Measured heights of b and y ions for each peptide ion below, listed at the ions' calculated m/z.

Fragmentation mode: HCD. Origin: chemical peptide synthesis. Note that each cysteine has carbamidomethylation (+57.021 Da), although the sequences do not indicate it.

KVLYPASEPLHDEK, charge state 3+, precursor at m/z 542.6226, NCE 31
{147.113, 7} [y1+];
{228.171, 6} [b2+];
{264.624, 2} [y4++];
{276.155, 27} [y2+];
{301.189, 11} [b5++];
{336.708, 2} [b6++];
{341.255, 8} [b3+];
{369.693, 43} [y6++];
{380.224, 1} [b7++];
{391.182, 10} [y3+];
{477.730, 5} [y8++];
{493.271, 1} [b9++];
{504.318, 65} [b4+];
{513.249, 3} [y9++];
{528.241, 33} [y4+];
{561.775, 75} [y10++];
{601.371, 2} [b5+];
{641.325, 15} [y5+];
{643.307, 20} [y11++];
{672.408, 20} [b6+];
{675.856, 7} [b12++];
{699.849, 2} [y12++];
{738.378, 100} [y6+];
{740.378, 6} [b13++];
{749.383, 2} [y13++];
{759.440, 14} [b7+];
{867.421, 8} [y7+];
{888.483, 16} [b8+];
{954.453, 30} [y8+];
{1025.490, 11} [y9+];
{1098.619, 3} [b10+];
{1122.543, 21} [y10+];
{1285.606, 2} [y11+]

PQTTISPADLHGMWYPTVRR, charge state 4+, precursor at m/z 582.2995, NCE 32
{175.119, 10} [y1+];
{226.119, 53} [b2+];
{314.698, 7} [y5++];
{327.166, 14} [b3+];
{396.230, 1} [y6++];
{428.214, 8} [b4+];
{434.889, 32} [y10+++];
{472.584, 20} [y11+++];
{489.269, 6} [y7++];
{510.926, 6} [y12+++];
{534.605, 2} [y13+++];
{541.298, 5} [b5+];
{554.790, 7} [y8++];
{566.956, 52} [y14+++];
{583.300, 100} [y9++];
{595.967, 30} [y15+++];
{628.389, 7} [y5+];
{651.830, 42} [y10++];
{708.372, 36} [y11++];
{765.885, 20} [y12++];
{801.404, 19} [y13++];
{849.930, 84} [y14++];
{893.446, 78} [y15++];
{911.447, 5} [b9+];
{949.988, 30} [y16++];
{977.532, 5} [y7+];
{1000.512, 6} [y17++]

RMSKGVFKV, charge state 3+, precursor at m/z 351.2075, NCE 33
{118.086, 74} [y1+];
{246.181, 80} [y2+];
{280.652, 27} [b5++];
{288.149, 82} [b2+];
{375.181, 100} [b3+];
{393.250, 48} [y3+];
{403.721, 8} [b7++];
{467.768, 8} [b8++];
{503.276, 77} [b4+];
{549.340, 15} [y5+];
{560.297, 67} [b5+];
{659.366, 50} [b6+];
{806.434, 21} [b7+]

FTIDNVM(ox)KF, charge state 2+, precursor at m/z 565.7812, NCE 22
{166.086, 8} [y1+];
{249.123, 67} [b2+];
{294.181, 23} [y2+];
{362.207, 2} [b3+];
{441.217, 17} [y3+];
{441.723, 25} [y7++];
{477.234, 9} [b4+];
{483.242, 12} [b8++];
{492.247, 11} [y8++];
{540.285, 7} [y4+];
{591.277, 3} [b5+];
{654.328, 18} [y5+];
{690.346, 6} [b6+];
{769.355, 57} [y6+];
{837.381, 13} [b7+];
{882.439, 100} [y7+];
{965.476, 7} [b8+];
{983.487, 23} [y8+]

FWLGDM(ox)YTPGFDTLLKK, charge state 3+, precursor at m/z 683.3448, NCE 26
{147.113, 3} [y1+];
{275.208, 4} [y2+];
{301.715, 1} [y5++];
{334.155, 72} [b2+];
{388.292, 2} [y3+];
{432.763, 1} [y7++];
{447.239, 6} [b3+];
{461.274, 1} [y8++];
{501.376, 1} [y4+];
{504.261, 1} [b4+];
{509.800, 33} [y9++];
{560.324, 4} [y10++];
{602.424, 6} [y5+];
{619.287, 2} [b5+];
{641.856, 1} [y11++];
{715.373, 7} [y12++];
{717.451, 4} [y6+];
{766.323, 8} [b6+];
{772.887, 6} [y13++];
{801.398, 46} [y14++];
{857.940, 100} [y15++];
{864.519, 2} [y7+];
{921.540, 6} [y8+];
{929.386, 5} [b7+];
{950.979, 9} [y16++];
{1018.593, 63} [y9+];
{1030.434, 3} [b8+];
{1119.641, 8} [y10+];
{1282.704, 3} [y11+]

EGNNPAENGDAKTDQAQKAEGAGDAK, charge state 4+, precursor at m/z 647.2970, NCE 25
{147.113, 1} [y1+];
{187.071, 1} [b2+];
{218.150, 7} [y2+];
{301.114, 2} [b3+];
{390.198, 1} [y4+];
{415.157, 4} [b4+];
{423.719, 1} [y9++];
{461.235, 1} [y5+];
{463.892, 1} [y14+++];
{506.590, 1} [y15+++];
{512.210, 1} [b5+];
{518.257, 1} [y6+];
{523.267, 1} [y11++];
{530.269, 5} [y16+++];
{568.611, 1} [y17+++];
{583.247, 1} [b6+];
{587.297, 2} [y12++];
{587.618, 2} [y18+++];
{625.633, 10} [y19+++];
{644.810, 1} [y13++];
{647.296, 32} [b19+++];
{647.299, 32} [y7+];
{668.647, 13} [y20+++];
{692.326, 11} [y21+++];
{695.334, 2} [y14++];
{707.297, 1} [b14++];
{712.290, 1} [b7+];
{718.337, 1} [y8+];
{724.677, 100} [y22+++];
{759.381, 1} [y15++];
{762.691, 7} [y23+++];
{790.346, 2} [b24+++];
{794.900, 1} [y16++];
{800.706, 2} [y24+++];
{814.025, 1} [b25+++];
{819.713, 1} [y25+++];
{846.432, 1} [y9+];
{852.413, 1} [y17++];
{870.875, 1} [b17++];
{880.924, 1} [y18++];
{937.946, 1} [y19++];
{970.441, 1} [b19++];
{998.381, 1} [b10+];
{1002.467, 1} [y20++];
{1034.962, 1} [b20++];
{1037.985, 1} [y21++];
{1086.512, 1} [y22++]

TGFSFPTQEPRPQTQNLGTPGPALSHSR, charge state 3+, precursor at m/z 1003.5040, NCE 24
{159.076, 1} [b2+];
{175.119, 1} [y1+];
{262.151, 1} [y2+];
{306.145, 5} [b3+];
{384.212, 1} [y7++];
{393.177, 7} [b4+];
{399.210, 1} [y3+];
{412.722, 1} [y8++];
{461.249, 16} [y9++];
{486.242, 3} [y4+];
{511.773, 2} [y10++];
{540.245, 10} [b5+];
{540.283, 1} [y11++];
{596.825, 1} [y12++];
{599.326, 1} [y5+];
{637.298, 1} [b6+];
{653.847, 1} [y13++];
{670.363, 1} [y6+];
{717.876, 1} [y14++];
{737.360, 1} [b13++];
{738.346, 1} [b7+];
{767.416, 2} [y7+];
{768.400, 1} [y15++];
{824.437, 10} [y8+];
{851.913, 1} [b15++];
{866.404, 1} [b8+];
{880.956, 3} [y17++];
{908.934, 2} [b16++];
{921.490, 32} [y9+];
{959.006, 1} [y18++];
{965.476, 6} [b17++];
{993.987, 2} [b18++];
{995.447, 5} [b9+];
{1007.532, 27} [y19++];
{1022.538, 3} [y10+];
{1044.511, 9} [b19++];
{1072.054, 9} [y20++];
{1079.559, 11} [y11+];
{1121.548, 1} [b21++];
{1136.083, 4} [y21++];
{1186.607, 6} [y22++];
{1192.643, 2} [y12+];
{1205.593, 1} [b23++];
{1235.133, 100} [y23++];
{1248.601, 2} [b11+];
{1306.686, 1} [y13+];
{1308.667, 8} [y24++];
{1352.183, 7} [y25++];
{1374.180, 1} [b26++];
{1417.696, 1} [b27++];
{1425.718, 1} [y26++];
{1473.712, 1} [b13+];
{1702.818, 1} [b15+];
{1929.945, 1} [b17+]

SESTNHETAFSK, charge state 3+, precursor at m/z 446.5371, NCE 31
{147.113, 41} [y1+];
{217.082, 38} [b2+];
{234.145, 33} [y2+];
{381.213, 12} [y3+];
{410.203, 10} [y7++];
{452.250, 11} [y4+];
{467.225, 12} [y8++];
{517.749, 14} [y9++];
{561.265, 100} [y10++];
{625.786, 12} [y11++];
{819.400, 13} [y7+]

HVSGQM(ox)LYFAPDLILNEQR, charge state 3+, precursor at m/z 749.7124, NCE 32
{175.119, 12} [y1+];
{237.135, 3} [b2+];
{255.127, 3} [b5++];
{303.178, 12} [y2+];
{328.645, 45} [b6++];
{385.187, 24} [b7++];
{432.220, 6} [y3+];
{466.718, 16} [b8++];
{509.247, 16} [b5+];
{540.253, 5} [b9++];
{546.263, 28} [y4+];
{549.301, 19} [y9++];
{575.771, 4} [b10++];
{584.820, 2} [y10++];
{656.282, 36} [b6+];
{659.347, 52} [y5+];
{769.366, 55} [b7+];
{772.431, 26} [y6+];
{885.515, 27} [y7+];
{932.429, 40} [b8+];
{1000.542, 15} [y8+];
{1079.498, 17} [b9+];
{1097.595, 100} [y9+];
{1150.535, 23} [b10+];
{1168.632, 19} [y10+];
{1315.700, 17} [y11+];
{1475.699, 2} [b13+];
{1478.764, 3} [y12+]

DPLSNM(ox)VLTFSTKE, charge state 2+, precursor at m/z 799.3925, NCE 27
{148.060, 9} [y1+];
{213.087, 79} [b2+];
{276.155, 54} [y2+];
{326.171, 84} [b3+];
{377.203, 31} [y3+];
{413.203, 50} [b4+];
{464.235, 95} [y4+];
{527.246, 11} [b5+];
{536.273, 3} [y9++];
{593.295, 7} [y10++];
{611.304, 64} [y5+];
{636.811, 6} [y11++];
{674.281, 29} [b6+];
{693.353, 13} [y12++];
{712.351, 100} [y6+];
{741.879, 54} [y13++];
{773.350, 46} [b7+];
{825.435, 75} [y7+];
{886.434, 39} [b8+];
{924.504, 38} [y8+];
{987.482, 18} [b9+];
{1071.539, 23} [y9+];
{1134.550, 13} [b10+];
{1185.582, 45} [y10+];
{1221.582, 3} [b11+];
{1272.614, 84} [y11+];
{1322.630, 4} [b12+];
{1385.698, 10} [y12+]

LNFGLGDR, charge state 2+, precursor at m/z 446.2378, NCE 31
{175.119, 28} [y1+];
{228.134, 48} [b2+];
{230.629, 1} [y4++];
{290.146, 2} [y2+];
{332.674, 2} [y6++];
{347.167, 36} [y3+];
{375.203, 3} [b3+];
{432.224, 1} [b4+];
{460.251, 25} [y4+];
{517.273, 77} [y5+];
{664.341, 100} [y6+];
{778.384, 39} [y7+]